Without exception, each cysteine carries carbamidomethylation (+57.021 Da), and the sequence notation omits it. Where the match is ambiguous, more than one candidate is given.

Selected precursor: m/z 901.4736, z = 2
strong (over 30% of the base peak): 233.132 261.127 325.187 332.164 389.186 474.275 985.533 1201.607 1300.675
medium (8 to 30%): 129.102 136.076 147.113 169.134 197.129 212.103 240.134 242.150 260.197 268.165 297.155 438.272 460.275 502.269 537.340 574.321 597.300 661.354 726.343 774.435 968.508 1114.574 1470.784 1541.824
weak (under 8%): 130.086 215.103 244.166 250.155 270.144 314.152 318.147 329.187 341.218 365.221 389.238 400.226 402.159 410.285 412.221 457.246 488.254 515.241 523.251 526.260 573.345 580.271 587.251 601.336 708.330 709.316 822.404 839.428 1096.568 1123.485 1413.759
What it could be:
- M(+15.99)LAGIVSEPNLSNAEIK (high, 99%)
PTMs: oxidation on M1
Calculated mass: 1800.9292 Da
Explained intensity: 83%
Backbone bonds with an ion: 14 of 16
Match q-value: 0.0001
From protein: Protein CLASP-2 (cls-2, P32744)
What each peak is:
129.102 y1-H2O
130.086 y1-NH3
147.113 y1
197.129 b2-CH4SO
212.103 internal PN
233.132 a2
242.150 internal LAG
260.197 y2
261.127 b2
268.165 b3-CH4SO
314.152 b3-H2O
325.187 b4-CH4SO
332.164 b3
341.218 internal AGIV
389.186 b4
389.238 y3
402.159 internal SNAE
412.221 internal PNLS
438.272 b5-CH4SO
460.275 y4
474.275 a5
502.269 b5
526.260 internal PNLSN
537.340 b6-CH4SO
573.345 a6
574.321 y5
597.300 internal PNLSNA
601.336 b6
661.354 y6
774.435 y7
968.508 y9-NH3
985.533 y9
1096.568 y10-H2O
1114.574 y10
1201.607 y11
1300.675 y12
1413.759 y13
1470.784 y14
1541.824 y15

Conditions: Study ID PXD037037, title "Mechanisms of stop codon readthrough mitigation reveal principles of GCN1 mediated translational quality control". Species listed for the study: Caenorhabditis elegans and Homo sapiens. The proteins underwent trypsin digestion. Precursors were fragmented using HCD; instrument: Q Exactive HF.